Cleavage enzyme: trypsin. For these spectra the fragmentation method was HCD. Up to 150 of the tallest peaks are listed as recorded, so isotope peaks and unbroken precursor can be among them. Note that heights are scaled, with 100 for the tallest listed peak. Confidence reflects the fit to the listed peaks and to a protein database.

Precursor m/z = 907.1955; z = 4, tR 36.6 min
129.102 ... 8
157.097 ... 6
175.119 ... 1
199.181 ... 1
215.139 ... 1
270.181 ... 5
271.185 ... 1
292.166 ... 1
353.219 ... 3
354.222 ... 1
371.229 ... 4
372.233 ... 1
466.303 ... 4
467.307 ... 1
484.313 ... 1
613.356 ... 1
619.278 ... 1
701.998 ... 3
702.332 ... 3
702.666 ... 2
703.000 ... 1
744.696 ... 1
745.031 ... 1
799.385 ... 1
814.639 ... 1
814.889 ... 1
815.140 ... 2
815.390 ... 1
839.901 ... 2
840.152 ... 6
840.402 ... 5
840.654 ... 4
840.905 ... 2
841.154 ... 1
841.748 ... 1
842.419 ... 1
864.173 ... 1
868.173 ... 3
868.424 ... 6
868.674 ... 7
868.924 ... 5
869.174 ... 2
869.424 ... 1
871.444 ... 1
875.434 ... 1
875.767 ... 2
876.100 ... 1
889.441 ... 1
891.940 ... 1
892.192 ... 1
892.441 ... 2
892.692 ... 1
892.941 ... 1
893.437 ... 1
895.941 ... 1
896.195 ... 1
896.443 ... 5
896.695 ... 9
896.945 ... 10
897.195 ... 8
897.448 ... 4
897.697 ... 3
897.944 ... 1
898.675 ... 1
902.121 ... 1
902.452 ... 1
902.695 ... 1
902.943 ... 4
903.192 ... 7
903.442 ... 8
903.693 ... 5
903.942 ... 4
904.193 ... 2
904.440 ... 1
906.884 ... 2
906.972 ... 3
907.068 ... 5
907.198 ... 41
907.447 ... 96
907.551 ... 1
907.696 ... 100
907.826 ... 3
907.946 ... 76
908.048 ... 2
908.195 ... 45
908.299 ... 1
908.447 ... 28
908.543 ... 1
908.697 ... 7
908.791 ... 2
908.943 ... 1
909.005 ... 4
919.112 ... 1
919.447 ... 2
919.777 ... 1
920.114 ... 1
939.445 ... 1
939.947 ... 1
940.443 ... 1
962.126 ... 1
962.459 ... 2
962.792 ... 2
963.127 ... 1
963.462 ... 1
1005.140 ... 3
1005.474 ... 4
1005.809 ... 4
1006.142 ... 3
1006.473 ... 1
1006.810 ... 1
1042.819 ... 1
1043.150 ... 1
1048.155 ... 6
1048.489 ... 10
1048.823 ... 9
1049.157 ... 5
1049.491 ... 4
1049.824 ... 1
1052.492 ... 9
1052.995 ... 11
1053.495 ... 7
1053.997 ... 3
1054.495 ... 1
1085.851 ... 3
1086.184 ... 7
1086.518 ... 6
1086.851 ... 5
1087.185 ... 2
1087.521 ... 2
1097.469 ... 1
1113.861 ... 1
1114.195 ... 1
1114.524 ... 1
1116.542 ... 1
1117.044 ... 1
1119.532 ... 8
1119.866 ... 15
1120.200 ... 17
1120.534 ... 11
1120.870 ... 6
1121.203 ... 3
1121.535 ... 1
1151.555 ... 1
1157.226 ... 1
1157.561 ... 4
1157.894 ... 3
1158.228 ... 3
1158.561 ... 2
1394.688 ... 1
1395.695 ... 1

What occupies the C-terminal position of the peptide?
Arginine, written R.

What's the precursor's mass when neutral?
3624.753 Da = 4 × (m/z − 1.00728).

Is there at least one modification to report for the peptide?
Yes. Mods: carbamylation on the N-terminus and carbamidomethylation on C27.

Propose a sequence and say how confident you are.
(+43.01)-LITLEEEMTKYKPESEELTAERITEFC(+57.02)HR
Match confidence: 0.99

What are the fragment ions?
ion	m/z
a1	129.102
b1	157.097
y1	175.119
internal IT	215.139
b2	270.181
b2+i	271.185
internal KY	292.166
b3-H2O	353.219
b3-H2O+i	354.222
b3	371.229
b3+i	372.233
b4-H2O	466.303
b4-H2O+i	467.307
b4	484.313
b5	613.356
y4	619.278
y17(3+)	701.998
y17(3+)+i	702.332
y17(3+)+2i	702.666
y17(3+)+3i	703.000
y18(3+)	744.696
y18(3+)+i	745.031
y26(4+)	814.639
y26(4+)+i	814.889
y26(4+)+2i	815.140
y26(4+)+3i	815.390
y27(4+)	839.901
y27(4+)+i	840.152
y27(4+)+2i	840.402
y27(4+)+3i	840.654
y20(3+)	841.748
y28(4+)	868.173
y28(4+)+i	868.424
y28(4+)+2i	868.674
y28(4+)+3i	868.924
b7	871.444
y21(3+)	875.434
y21(3+)+i	875.767
y21(3+)+2i	876.100
p-H2O(4+)	902.695
p-NH3(4+)	902.943
p-NH3(4+)+i	903.192
p-NH3(4+)+2i	903.442
p-NH3(4+)+3i	903.693
p(4+)	907.198
p(4+)+i	907.447
p(4+)+2i	907.696
p(4+)+3i	907.946
y22(3+)	919.112
y22(3+)+i	919.447
y22(3+)+2i	919.777
y22(3+)+3i	920.114
y15(2+)	939.445
y15(2+)+i	939.947
y15(2+)+2i	940.443
y23(3+)	962.126
y23(3+)+i	962.459
y23(3+)+2i	962.792
y23(3+)+3i	963.127
y24(3+)	1005.140
y24(3+)+i	1005.474
y24(3+)+2i	1005.809
y24(3+)+3i	1006.142
y25(3+)	1048.155
y25(3+)+i	1048.489
y25(3+)+2i	1048.823
y25(3+)+3i	1049.157
y17(2+)	1052.492
y17(2+)+i	1052.995
y17(2+)+2i	1053.495
y17(2+)+3i	1053.997
y26(3+)	1085.851
y26(3+)+i	1086.184
y26(3+)+2i	1086.518
y26(3+)+3i	1086.851
y18(2+)	1116.542
y18(2+)+i	1117.044
y27(3+)	1119.532
y27(3+)+i	1119.866
y27(3+)+2i	1120.200
y27(3+)+3i	1120.534
y28(3+)	1157.226
y28(3+)+i	1157.561
y28(3+)+2i	1157.894
y28(3+)+3i	1158.228
b11	1394.688
b11+i	1395.695